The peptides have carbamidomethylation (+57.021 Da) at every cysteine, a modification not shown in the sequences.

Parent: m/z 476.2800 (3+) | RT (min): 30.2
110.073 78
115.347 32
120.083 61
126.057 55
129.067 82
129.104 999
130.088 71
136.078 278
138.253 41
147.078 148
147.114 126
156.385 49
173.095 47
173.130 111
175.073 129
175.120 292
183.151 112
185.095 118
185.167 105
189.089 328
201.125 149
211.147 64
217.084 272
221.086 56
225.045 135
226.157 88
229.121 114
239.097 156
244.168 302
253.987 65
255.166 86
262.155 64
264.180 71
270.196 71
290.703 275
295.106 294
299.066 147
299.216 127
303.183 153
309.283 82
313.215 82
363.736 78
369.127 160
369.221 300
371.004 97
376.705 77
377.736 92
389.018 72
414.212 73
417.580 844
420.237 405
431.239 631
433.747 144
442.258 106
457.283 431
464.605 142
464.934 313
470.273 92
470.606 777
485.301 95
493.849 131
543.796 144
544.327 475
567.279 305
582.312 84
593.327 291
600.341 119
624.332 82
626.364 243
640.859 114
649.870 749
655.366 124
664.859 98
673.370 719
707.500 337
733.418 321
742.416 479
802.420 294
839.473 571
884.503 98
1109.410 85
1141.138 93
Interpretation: KLRQVEELQQR
Probability: 99%
Modified residues: none
Molecular formula: C60H107N21O19
Theoretical neutral mass: 1425.8052 Da
Explained intensity: 33%
Backbone bonds with an ion: 8 of 10
Protein match: Partner of Y14 and mago (PYM1, Q9BRP8)
Labelled peaks:
175.120 → y1
303.183 → y2
431.239 → y3
544.327 → y4
673.370 → y5
802.420 → y6
593.327 → y9 2+
649.870 → y10 2+
313.215 → b5 2+
377.736 → b6 2+
442.258 → b7 2+
414.212 → y3-NH3
655.366 → y5-H2O
640.859 → y10-H2O 2+
255.166 → b4-NH3 2+
369.221 → b6-NH3 2+
433.747 → b7-NH3 2+
470.273 → parent-H2O 3+
470.606 → parent-NH3 3+

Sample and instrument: Sample source (organism): Homo sapiens. Proteolysis was carried out with trypsin. Fragment ions were generated by HCD.